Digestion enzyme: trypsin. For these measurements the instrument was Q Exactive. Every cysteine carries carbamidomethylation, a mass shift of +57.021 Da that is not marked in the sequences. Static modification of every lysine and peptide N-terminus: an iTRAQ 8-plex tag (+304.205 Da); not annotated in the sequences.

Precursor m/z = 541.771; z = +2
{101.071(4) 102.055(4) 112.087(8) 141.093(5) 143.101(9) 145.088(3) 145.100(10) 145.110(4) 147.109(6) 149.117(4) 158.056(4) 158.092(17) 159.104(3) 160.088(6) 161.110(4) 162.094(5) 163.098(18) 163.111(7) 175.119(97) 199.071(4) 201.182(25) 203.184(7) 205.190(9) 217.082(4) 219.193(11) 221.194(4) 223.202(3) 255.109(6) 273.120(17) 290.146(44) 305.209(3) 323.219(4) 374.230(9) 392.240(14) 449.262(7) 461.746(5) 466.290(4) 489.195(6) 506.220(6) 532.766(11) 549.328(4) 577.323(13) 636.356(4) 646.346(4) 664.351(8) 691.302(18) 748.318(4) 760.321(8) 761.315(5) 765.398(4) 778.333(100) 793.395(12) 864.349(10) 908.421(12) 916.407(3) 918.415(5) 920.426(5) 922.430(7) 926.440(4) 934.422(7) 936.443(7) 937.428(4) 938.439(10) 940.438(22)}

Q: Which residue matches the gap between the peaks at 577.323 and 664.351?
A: Gap 87.028: serine (S), residue mass 87.032.

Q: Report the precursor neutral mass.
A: 1081.527 Da, found by subtracting 1.00728 from the m/z and multiplying the difference by 2.

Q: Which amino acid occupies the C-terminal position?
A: Arginine, written R.

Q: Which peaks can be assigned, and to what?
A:
mz,ion
175.119,y(1)
290.146,y(2)
506.220,y(4)
691.302,y(6)
392.240,b(1)
449.262,b(2)
577.323,b(3)
664.351,b(4)
793.395,b(5)
908.421,b(6)
158.092,y(1)-NH3
273.120,y(2)-NH3
489.195,y(4)-NH3
646.346,b(4)-H2O
549.328,a(3)
636.356,a(4)
765.398,a(5)
532.766,p-H2O++
199.071,int(SE-H2O)
217.082,int(SE)
101.071,imm Q
102.055,imm E
112.087,imm R-NH3
305.209,tag ion

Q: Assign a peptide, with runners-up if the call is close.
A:
1) SGQSEDR 0.99